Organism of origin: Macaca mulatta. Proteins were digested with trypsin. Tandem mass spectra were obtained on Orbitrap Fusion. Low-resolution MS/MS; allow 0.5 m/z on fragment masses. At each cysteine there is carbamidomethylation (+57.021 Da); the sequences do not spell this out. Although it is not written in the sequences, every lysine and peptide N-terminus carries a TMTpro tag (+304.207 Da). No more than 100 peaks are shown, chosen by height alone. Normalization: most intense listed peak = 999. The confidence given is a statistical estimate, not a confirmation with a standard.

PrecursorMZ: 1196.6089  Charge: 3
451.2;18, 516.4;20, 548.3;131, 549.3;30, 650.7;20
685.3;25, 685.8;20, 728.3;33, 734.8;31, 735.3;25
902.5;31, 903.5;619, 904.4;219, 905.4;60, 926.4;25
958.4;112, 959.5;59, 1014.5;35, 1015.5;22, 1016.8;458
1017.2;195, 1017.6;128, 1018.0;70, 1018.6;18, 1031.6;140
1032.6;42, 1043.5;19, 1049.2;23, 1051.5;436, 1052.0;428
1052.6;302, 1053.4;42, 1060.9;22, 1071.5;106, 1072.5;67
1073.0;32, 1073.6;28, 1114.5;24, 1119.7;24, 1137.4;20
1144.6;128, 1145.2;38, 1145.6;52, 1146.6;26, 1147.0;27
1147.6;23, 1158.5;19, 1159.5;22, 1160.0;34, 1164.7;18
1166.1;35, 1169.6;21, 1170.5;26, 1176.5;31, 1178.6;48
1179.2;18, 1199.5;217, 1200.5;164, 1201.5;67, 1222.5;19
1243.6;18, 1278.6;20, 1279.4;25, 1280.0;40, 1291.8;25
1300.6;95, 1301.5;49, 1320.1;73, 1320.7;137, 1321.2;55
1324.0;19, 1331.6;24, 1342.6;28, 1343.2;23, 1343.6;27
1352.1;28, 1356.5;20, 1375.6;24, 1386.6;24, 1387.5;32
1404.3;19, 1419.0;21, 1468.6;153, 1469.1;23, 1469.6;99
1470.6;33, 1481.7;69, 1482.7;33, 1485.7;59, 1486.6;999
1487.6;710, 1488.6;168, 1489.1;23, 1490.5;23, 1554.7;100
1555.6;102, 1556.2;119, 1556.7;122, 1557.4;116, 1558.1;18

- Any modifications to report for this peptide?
  No, nothing to report.

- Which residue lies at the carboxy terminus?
  Lysine [K].

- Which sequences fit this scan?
  * CFNEATCISVPPVDGYVMVLQPEEPK - secure, 99%

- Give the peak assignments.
  548.3: y2
903.5: y5
1031.6: y6
1144.6: y7
1243.6: y8
1051.5: y16(2+)
1331.6: y21(2+)
926.4: b5
1300.6: b8
1387.5: b9
1486.6: b10
1343.2: b21(2+)
1014.5: y6-NH3
1468.6: b10-H2O
549.3: y2 isotope
904.4: y5 isotope
1015.5: y6-NH3 isotope
1032.6: y6 isotope
1301.5: b8 isotope
1487.6: b10 isotope

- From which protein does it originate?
  Beta-catenin-interacting protein 1 (CLSTN1, F7HLC1), residues 706 to 731; it is shared, with other genes numbering 1.

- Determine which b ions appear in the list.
  b5, b8, b9, b10 and b21.